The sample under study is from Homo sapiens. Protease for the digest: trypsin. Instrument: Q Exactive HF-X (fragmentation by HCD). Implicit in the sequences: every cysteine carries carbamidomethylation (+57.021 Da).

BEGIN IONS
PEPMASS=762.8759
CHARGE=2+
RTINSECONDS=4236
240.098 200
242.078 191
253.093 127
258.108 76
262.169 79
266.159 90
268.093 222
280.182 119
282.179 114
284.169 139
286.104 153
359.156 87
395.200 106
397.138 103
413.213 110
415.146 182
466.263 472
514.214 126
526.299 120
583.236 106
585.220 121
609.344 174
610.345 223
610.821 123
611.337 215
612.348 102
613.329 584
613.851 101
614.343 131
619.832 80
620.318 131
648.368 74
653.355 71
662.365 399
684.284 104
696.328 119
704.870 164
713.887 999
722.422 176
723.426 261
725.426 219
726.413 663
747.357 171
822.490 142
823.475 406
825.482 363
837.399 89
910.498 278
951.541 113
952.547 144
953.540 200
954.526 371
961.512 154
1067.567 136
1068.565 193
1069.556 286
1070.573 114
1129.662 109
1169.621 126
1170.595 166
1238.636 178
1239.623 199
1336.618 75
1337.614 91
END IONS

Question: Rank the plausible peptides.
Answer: {"MS[+79.9663]PSK[+4.0251]SPFLPSMK[+4.0251]": "98%"}

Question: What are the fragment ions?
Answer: 282.179: y2, 466.263: y4, 726.413: y6, 823.475: y7, 910.498: y8, 1129.662: y10, 613.851: y11 2+, 648.368: y12-H3PO4 2+, 684.284: b6-H2O, 961.512: b9-H3PO4, 713.887: parent-H3PO4 2+

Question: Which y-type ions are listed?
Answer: y2, y4, y6, y7, y8, y10 and y11.

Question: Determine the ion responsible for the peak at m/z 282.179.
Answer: What appears at m/z 282.179 is y2, namely the last 2 residues (MK), charge 1+.

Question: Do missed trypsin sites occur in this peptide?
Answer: No site was missed.

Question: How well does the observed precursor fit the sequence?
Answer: The calculated m/z is 762.8757, so the error is +0.2 ppm.